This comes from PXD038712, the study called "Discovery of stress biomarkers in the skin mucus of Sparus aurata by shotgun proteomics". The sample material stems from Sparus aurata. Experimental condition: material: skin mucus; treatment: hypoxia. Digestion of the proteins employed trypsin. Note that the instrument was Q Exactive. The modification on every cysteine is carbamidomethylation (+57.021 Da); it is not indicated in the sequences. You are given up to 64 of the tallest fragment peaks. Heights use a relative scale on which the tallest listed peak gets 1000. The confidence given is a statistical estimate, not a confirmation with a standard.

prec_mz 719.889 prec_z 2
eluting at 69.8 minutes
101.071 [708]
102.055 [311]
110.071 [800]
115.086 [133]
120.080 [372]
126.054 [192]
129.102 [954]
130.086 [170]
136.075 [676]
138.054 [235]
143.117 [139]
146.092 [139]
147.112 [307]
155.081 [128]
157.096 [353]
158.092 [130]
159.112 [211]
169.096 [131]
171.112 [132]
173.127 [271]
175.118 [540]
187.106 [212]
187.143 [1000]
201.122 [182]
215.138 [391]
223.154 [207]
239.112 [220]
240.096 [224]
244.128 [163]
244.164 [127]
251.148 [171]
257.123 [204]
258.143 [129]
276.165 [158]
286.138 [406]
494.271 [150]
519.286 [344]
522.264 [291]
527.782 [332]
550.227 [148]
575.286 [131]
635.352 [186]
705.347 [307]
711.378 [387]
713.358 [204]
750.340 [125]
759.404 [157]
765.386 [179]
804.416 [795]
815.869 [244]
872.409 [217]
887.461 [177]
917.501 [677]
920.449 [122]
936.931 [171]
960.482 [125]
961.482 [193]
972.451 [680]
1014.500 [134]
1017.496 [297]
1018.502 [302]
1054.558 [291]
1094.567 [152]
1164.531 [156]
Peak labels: 102.055 -> Imm-E, 110.071 -> Imm-H, 129.102 -> a2, 157.096 -> b2, 158.092 -> y1-17, 175.118 -> y1, 258.143 -> a3, 286.138 -> b3, 494.271 -> a5, 519.286 -> y5, 522.264 -> b5, 527.782 -> y10^2, 635.352 -> b6, 705.347 -> y7, 804.416 -> y8, 917.501 -> y9, 1054.558 -> y10
Candidate sequences:
1. GVEVHIVADAVSSR (0.99)
PTMs: none
Monoisotopic mass: 1437.7576 Da
Intensity explained: 38%
Bond coverage: 8 of 13
Organism: Sparus aurata